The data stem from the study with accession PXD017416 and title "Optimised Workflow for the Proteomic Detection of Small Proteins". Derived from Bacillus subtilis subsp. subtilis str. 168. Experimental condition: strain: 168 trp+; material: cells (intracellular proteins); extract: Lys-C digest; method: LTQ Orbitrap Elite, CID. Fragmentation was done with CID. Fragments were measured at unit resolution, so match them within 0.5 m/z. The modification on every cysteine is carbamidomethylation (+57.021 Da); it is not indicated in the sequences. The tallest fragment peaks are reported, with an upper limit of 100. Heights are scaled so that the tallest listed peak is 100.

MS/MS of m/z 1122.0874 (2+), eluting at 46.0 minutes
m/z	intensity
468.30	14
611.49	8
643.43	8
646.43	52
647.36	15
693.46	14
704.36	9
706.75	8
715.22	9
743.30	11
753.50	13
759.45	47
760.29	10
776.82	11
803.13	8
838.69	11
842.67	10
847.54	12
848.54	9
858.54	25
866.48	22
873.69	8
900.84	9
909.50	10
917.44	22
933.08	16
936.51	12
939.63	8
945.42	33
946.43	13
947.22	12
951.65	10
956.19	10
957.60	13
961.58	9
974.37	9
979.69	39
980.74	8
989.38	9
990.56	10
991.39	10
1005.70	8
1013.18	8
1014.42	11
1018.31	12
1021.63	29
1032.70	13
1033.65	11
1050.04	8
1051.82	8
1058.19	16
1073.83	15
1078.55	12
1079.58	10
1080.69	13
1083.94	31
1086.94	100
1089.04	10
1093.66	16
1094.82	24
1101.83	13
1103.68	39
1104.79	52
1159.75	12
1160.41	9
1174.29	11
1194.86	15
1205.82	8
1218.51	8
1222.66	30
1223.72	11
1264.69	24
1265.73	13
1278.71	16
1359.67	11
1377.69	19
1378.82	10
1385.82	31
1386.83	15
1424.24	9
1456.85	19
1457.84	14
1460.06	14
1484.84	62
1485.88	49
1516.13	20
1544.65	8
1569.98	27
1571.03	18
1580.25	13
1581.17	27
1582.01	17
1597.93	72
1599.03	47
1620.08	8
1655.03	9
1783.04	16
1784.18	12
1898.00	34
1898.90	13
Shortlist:
- PQEIREILNEYVIGQDQAK 99%
Modifications: none
Monoisotopic mass: 2242.1594 Da
Precursor error: +0.4 ppm
Intensity explained: 48%
Organism: Bacillus subtilis
Measured neutral mass: 2242.160 Da
Residues the ladder does not order: Q2-E3, R5-E6, Q17-K19
Marked peaks:
1597.93,b13
1484.84,b12
646.43,y6
1485.88,b12 13C
759.45,y7
1599.03,b13 13C
979.69,b8
1898.00,b16
945.42,y16^2
1385.82,b11
1222.66,b10
1021.63,y9
1569.98,a13
858.54,y8
1264.69,y11
866.48,b7
1456.85,a12
1377.69,y12
1093.66,b9
1783.04,b15
647.36,y6 13C
1073.83,y18^2
1386.83,b11 13C
468.30,b4
753.50,b6
1898.90,b16 13C
1265.73,y11 13C
1784.18,b15 13C
1223.72,b10 13C
1378.82,y12 13C
760.29,y7 13C
951.65,a8
1655.03,b14
961.58,b8-18
980.74,b8 13C